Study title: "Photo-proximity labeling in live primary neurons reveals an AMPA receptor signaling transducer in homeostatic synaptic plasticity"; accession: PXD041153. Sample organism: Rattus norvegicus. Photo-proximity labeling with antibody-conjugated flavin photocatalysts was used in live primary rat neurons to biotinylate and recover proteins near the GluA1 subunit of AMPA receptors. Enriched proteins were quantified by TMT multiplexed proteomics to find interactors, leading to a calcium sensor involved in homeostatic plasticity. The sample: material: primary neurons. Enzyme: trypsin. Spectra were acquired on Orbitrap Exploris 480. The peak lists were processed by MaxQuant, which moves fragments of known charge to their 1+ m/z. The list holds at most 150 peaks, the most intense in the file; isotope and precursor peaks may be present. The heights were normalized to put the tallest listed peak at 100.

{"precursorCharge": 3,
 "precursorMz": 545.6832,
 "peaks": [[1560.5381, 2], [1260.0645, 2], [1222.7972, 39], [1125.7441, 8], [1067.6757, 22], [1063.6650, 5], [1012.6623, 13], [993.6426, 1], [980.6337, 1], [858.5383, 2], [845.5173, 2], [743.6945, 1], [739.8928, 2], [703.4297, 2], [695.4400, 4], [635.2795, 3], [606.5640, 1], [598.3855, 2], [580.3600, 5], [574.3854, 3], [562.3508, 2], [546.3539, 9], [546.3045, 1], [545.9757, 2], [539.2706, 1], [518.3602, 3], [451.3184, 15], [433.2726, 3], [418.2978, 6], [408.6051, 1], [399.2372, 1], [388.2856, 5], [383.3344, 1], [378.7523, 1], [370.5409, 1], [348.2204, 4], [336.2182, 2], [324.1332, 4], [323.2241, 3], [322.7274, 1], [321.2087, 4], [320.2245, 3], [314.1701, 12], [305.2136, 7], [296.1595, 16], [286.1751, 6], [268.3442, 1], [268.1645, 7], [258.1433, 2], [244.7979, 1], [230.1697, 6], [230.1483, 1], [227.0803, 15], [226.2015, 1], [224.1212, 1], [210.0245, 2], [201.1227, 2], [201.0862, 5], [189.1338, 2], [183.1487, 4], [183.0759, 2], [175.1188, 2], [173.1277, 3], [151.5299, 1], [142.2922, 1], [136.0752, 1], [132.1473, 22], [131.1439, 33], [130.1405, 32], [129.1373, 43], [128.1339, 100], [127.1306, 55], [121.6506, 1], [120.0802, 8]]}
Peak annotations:
451.3184: y1
580.3600: y2
1012.6623: y3
1125.7441: y4
1222.7972: y5
201.0862: b2
314.1701: b3
562.3508: y2-H2O
183.0759: b2-H2O
296.1595: b3-H2O
286.1751: a3
173.1277: int SI-CO
201.1227: int SI
305.2136: intact tag
127.1306: tag reporter
128.1339: tag reporter
129.1373: tag reporter
130.1405: tag reporter
131.1439: tag reporter
132.1473: tag reporter
Best hit: [+42.0106]-ASIVPLK[+304.2071]EK[+304.2071] (confidence 99%)
PTMs: acetylation on the N-terminus, a TMTpro tag on K7 and a TMTpro tag on K9; Calculated mass: 1634.0264 Da; Mass error: +0.8 ppm; Backbone bonds with an ion: 7 of 8; Observed mass: 1634.028 Da